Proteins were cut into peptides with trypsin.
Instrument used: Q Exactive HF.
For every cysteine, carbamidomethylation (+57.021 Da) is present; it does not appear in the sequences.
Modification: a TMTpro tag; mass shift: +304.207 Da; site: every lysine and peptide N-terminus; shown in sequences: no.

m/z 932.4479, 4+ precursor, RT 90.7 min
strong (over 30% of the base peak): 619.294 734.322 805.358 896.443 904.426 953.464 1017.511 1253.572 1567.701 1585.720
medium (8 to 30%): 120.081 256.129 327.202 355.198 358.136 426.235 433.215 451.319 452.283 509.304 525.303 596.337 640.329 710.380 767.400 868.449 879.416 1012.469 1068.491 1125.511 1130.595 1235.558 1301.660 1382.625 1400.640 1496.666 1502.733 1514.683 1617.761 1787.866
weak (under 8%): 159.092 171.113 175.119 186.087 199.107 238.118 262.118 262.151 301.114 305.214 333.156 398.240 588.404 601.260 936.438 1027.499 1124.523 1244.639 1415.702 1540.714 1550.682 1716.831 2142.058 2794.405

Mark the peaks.
175.119 -> y1, 262.151 -> y2, 433.215 -> y4, 619.294 -> y5, 734.322 -> y6, 805.358 -> y7, 904.426 -> y8, 1017.511 -> y9, 1130.595 -> y10, 1244.639 -> y11, 1301.660 -> y12, 1415.702 -> y13, 1502.733 -> y14, 1617.761 -> y15, 1716.831 -> y16, 1787.866 -> y17, 2142.058 -> y21, 452.283 -> b1, 509.304 -> b2, 596.337 -> b3, 710.380 -> b4, 767.400 -> b5, 896.443 -> b6, 953.464 -> b7, 1068.491 -> b8, 1125.511 -> b9, 1253.572 -> b10, 1400.640 -> b11, 1514.683 -> b12, 1585.720 -> b13, 879.416 -> b6-NH3, 936.438 -> b7-NH3, 1235.558 -> b10-H2O, 1382.625 -> b11-H2O, 1496.666 -> b12-H2O, 1567.701 -> b13-H2O, 868.449 -> a6, 171.113 -> int. VA, 186.087 -> int. GQ, 199.107 -> int. PT, 238.118 -> int. PTG-H2O, 256.129 -> int. PTG, 262.118 -> int. FN, 301.114 -> int. NGE, 327.202 -> int. GVAV, 333.156 -> int. GQF, 355.198 -> int. PTGV, 358.136 -> int. NGEG, 398.240 -> int. GNII, 426.235 -> int. PTGVA, 525.303 -> int. PTGVAV, 120.081 -> imm(F), 159.092 -> imm(W), 305.214 -> cleaved tag

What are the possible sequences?
FGSNGEGN(deam)GQFNAPTGVAVDSNGNIIVADWGNSR 99%